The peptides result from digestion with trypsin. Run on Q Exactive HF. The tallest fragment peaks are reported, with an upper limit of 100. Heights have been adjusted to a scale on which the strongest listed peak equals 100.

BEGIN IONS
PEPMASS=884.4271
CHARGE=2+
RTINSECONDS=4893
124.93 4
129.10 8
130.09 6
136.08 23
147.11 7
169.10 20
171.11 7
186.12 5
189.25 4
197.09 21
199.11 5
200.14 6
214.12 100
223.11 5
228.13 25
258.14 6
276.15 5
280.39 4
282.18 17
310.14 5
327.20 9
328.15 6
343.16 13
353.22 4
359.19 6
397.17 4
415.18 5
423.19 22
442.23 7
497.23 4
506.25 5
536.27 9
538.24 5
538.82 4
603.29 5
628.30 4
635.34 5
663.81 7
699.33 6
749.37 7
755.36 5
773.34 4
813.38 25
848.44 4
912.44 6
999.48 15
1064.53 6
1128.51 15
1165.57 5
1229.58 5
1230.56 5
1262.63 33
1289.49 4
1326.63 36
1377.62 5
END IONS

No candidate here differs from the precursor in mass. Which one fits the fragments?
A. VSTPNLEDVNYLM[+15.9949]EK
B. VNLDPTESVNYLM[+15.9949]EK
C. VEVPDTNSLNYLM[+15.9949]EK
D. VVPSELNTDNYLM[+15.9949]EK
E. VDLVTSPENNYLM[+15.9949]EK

(B)

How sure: 0.99
Peak identities: {"y1-H2O": 129.10, "y1-NH3": 130.09, "Y immonium": 136.08, "y1": 147.11, "int(PT-CO)": 171.11, "a2": 186.12, "b2-NH3": 197.09, "int(PT)": 199.11, "int(NL-CO)": 200.14, "b2": 214.12, "int(NL)": 228.13, "y2-H2O": 258.14, "y2": 276.15, "int(PTE-H2O)": 310.14, "b3": 327.20, "int(PTE)": 328.15, "int(NLD)": 343.16, "y3-CH4SO": 359.19, "int(PTES)": 415.18, "y3": 423.19, "b4": 442.23, "y4": 536.27, "y11++": 663.81, "y5": 699.33, "y6-CH4SO": 749.37, "y6": 813.38, "y7-CH4SO": 848.44, "y7": 912.44, "y8": 999.48, "y9": 1128.51, "y10-CH4SO": 1165.57, "y10": 1229.58, "y11-CH4SO": 1262.63, "y11": 1326.63}